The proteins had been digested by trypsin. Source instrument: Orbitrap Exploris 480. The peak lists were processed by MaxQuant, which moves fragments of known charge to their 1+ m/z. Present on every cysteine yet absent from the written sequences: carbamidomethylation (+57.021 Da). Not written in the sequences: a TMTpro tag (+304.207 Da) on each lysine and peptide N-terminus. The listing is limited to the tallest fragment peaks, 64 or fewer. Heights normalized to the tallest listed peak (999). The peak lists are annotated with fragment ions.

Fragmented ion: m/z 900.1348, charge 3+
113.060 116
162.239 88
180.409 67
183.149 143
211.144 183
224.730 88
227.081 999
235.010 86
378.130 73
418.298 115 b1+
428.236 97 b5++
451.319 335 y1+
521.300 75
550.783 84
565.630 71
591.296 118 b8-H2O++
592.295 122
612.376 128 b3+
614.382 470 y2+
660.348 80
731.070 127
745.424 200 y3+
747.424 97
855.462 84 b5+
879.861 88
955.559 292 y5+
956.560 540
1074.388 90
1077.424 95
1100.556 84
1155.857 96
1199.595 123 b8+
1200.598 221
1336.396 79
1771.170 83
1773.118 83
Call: LGHNEQDTPAM[Oxidation]TQPLMYK
Match confidence: 90%
Close rivals: none
Modifications: oxidation on M11
Bond coverage: 8 of 17
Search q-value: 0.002